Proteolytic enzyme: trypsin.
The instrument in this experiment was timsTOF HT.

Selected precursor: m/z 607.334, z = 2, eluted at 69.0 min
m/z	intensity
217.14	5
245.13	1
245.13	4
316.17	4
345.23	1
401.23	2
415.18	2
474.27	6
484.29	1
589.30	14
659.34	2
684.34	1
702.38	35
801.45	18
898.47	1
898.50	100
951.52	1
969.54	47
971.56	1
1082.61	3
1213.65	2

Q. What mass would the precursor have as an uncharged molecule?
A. Taking the proton mass 1.00728 off the m/z and then multiplying by 2 gives 1212.653 Da.

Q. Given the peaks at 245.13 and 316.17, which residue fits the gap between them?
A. It works out to 71.04, which fits alanine (A) (residue mass 71.04).

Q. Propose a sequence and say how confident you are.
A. MIAPVLDEVAR
Match confidence: confident, 99%
Other candidates: none close

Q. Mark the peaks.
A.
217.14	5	a2
245.13	1	none
245.13	4	b2
316.17	4	b3
345.23	1	y3
401.23	2	y7^2
415.18	2	none
474.27	6	y4
484.29	1	none
589.30	14	y5
659.34	2	none
684.34	1	none
702.38	35	y6
801.45	18	y7
898.47	1	none
898.50	100	y8
951.52	1	y9-H2O
969.54	47	y9
971.56	1	none
1082.61	3	y10
1213.65	2	none